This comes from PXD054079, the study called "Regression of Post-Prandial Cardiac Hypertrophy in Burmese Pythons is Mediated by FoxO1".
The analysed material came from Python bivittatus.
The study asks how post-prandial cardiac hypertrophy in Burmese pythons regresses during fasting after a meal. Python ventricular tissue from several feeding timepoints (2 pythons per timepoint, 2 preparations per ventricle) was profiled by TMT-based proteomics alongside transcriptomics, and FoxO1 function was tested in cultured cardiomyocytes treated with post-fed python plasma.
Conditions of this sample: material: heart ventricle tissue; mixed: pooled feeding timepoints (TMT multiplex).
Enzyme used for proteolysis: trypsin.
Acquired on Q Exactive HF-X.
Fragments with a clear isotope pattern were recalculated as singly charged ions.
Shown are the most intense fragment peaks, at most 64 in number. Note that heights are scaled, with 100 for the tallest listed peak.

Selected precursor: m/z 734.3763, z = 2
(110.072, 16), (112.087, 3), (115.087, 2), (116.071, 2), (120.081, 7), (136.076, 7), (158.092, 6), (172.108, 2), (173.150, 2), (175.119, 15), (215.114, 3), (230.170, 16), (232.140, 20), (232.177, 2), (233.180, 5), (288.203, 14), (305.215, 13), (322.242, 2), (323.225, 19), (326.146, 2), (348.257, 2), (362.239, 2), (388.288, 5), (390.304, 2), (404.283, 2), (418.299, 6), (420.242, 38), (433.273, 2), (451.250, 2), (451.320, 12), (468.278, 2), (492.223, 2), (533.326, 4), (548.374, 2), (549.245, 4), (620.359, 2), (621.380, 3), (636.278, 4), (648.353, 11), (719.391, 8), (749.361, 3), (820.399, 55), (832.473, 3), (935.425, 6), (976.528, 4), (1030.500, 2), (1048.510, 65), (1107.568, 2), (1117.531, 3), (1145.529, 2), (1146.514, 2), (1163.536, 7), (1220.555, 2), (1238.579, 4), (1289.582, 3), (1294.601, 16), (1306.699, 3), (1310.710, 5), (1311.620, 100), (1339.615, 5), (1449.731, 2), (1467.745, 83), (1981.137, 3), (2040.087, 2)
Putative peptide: [TMTpro]-N[Deamidated]IDALSGMEGR
Estimated probability: 99%
PTMs: a TMTpro tag on the N-terminus and deamidation on N1 | Elemental formula: C54[13C]7H103N15[15N]2O22S | Theoretical neutral mass: 1466.7360 Da | Matched intensity: 54% | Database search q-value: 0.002 | Source protein: Troponin I, cardiac muscle (TNNI3, A0A9F2WJI2) | Protein positions: 227-237 | Species: Python bivittatus | Residues whose order the peaks leave open: none
Ions assigned: precursor = 1467.745, y10 = 1048.510, y8 = 820.399, b1 = 420.242, y2 = 232.140, y1 = 175.119, cleaved tag = 305.215, b3 = 648.353, b4 = 719.391, y9 = 935.425, y1-NH3 = 158.092, y5 = 549.245, b7 = 976.528, y6 = 636.278, b2 = 533.326, b5 = 832.473, R-NH3 immonium = 112.087, y2-NH3 = 215.114, y7 = 749.361, b8 = 1107.568, y10-H2O = 1030.500, a3 = 620.359, y4 = 492.223